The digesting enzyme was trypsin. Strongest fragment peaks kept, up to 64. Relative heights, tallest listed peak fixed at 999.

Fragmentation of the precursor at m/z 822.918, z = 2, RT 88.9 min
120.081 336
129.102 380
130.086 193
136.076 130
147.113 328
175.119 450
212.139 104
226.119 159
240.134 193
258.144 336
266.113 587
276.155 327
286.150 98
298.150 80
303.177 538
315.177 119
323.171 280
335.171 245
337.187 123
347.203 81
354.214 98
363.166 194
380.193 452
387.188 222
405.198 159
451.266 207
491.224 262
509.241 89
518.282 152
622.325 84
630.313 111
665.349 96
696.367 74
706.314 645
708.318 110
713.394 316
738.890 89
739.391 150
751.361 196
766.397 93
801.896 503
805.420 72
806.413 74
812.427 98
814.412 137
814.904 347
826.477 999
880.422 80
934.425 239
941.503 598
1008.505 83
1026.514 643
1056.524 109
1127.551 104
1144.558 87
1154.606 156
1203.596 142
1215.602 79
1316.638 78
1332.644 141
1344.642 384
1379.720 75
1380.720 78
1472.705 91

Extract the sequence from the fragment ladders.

Precursor m/z = 822.918, charge = 2+, neutral mass = 1643.821 Da.

The y series is read from the C-terminus and starts from water plus a proton (19.018):
y1 147.113: +128.095 = K
y2 276.155: +129.042 = E
y3 405.198: +129.043 = E
y4 518.282: +113.084 = L/I
y5 665.349: +147.067 = F
y6 766.397: +101.048 = T
y8 1026.514: +260.117 = possibly L/I + M(+15.99), or P + Y
y9 1154.606: +128.092 = K
y11 1379.720: +225.114 = possibly P + Q
Last y ion to MH+: 265.11 = possibly H + Q

b series | from N-terminus | start H+ (1.007):
b 266.113: +265.106 = possibly H + Q
b 363.166: +97.053 = P
b 491.224: +128.058 = Q
b 1127.551: +636.327 = a gap that this step does not resolve

What the steps support is <gap 265.106>PQK<gap 260.117>TFLEEK; they leave the rest open. I and L are not distinguished.

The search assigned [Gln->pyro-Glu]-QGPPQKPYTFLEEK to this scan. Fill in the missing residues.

265.106 Da is [Gln->pyro-Glu]-QGP, whose residues add up to 265.106.
260.117 Da is PY, whose residues add up to 260.116.
Total: 1643.820 Da calculated, 1643.821 Da from the precursor.

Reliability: 99%
Identified fragments: 147.113 is y(1); 276.155 is y(2); 405.198 is y(3); 518.282 is y(4); 665.349 is y(5); 766.397 is y(6); 1026.514 is y(8); 1154.606 is y(9); 1379.720 is y(11); 738.890 is y(12) 2+; 266.113 is b(3); 363.166 is b(4); 491.224 is b(5); 1127.551 is b(10); 129.102 is y(1)-H2O; 130.086 is y(1)-NH3; 258.144 is y(2)-H2O; 387.188 is y(3)-H2O; 1008.505 is y(8)-H2O; 335.171 is a(4); 323.171 is internal PPQ; 354.214 is internal PQK; 380.193 is internal GPPQ; 451.266 is internal PPQK; 509.241 is internal PYTF; 622.325 is internal PYTFL; 751.361 is internal PYTFLE; 120.081 is F immonium; 136.076 is Y immonium; 739.391 is y(12) 2+ 13C; 1380.720 is y(11) 13C